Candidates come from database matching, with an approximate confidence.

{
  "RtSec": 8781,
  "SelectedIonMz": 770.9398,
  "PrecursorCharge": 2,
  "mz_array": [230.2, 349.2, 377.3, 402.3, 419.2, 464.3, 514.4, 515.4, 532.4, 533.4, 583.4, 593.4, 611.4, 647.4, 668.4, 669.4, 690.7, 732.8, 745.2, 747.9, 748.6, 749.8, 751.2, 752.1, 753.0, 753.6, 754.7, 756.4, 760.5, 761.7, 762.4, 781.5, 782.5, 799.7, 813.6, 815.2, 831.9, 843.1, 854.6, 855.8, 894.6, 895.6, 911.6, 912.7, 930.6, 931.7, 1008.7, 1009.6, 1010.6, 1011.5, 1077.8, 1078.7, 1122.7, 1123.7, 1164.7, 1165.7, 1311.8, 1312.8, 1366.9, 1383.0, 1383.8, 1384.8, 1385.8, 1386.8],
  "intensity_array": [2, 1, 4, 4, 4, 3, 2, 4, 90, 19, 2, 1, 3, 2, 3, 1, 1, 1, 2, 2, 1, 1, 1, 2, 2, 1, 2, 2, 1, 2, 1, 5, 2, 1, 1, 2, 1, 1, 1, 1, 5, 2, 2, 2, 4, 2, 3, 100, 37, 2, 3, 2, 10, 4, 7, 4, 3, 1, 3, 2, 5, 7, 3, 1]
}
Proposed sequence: [TMT6plex]-FSFGLLDLPFR
Estimated confidence: very strong, 99%
Chemical formula: C73[13C]4H114N15[15N]O17
Calculated monoisotopic mass: 1539.8652 Da
Bond coverage: 9 of 10
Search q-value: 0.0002
From protein: Structural maintenance of chromosomes flexible hinge domain-containing protein 1 (SMCHD1, A6NHR9)
Order not shown by the fragments: P9-F10
Ions assigned:
| m/z | ion |
|---|---|
| 377.3 | b1 |
| 402.3 | y3-NH3 |
| 419.2 | y3 |
| 464.3 | b2 |
| 514.4 | y4-H2O |
| 515.4 | y4-NH3 |
| 532.4 | y4 |
| 533.4 | y4 isotope |
| 611.4 | b3 |
| 668.4 | b4 |
| 669.4 | b4 isotope |
| 781.5 | b5 |
| 782.5 | b5 isotope |
| 894.6 | b6 |
| 895.6 | b6 isotope |
| 912.7 | y8-H2O |
| 930.6 | y8 |
| 931.7 | y8 isotope |
| 1009.6 | b7 |
| 1010.6 | b7 isotope |
| 1077.8 | y9 |
| 1078.7 | y9 isotope |
| 1122.7 | b8 |
| 1123.7 | b8 isotope |
| 1164.7 | y10 |
| 1165.7 | y10 isotope |
| 1366.9 | b10 |

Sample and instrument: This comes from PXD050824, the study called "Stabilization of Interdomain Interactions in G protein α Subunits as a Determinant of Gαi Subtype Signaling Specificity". Organism: Homo sapiens. The peptides result from digestion with trypsin. Fragmentation was carried out by CID, with Orbitrap Fusion as the instrument. Expect fragment mass errors of up to 0.5 m/z.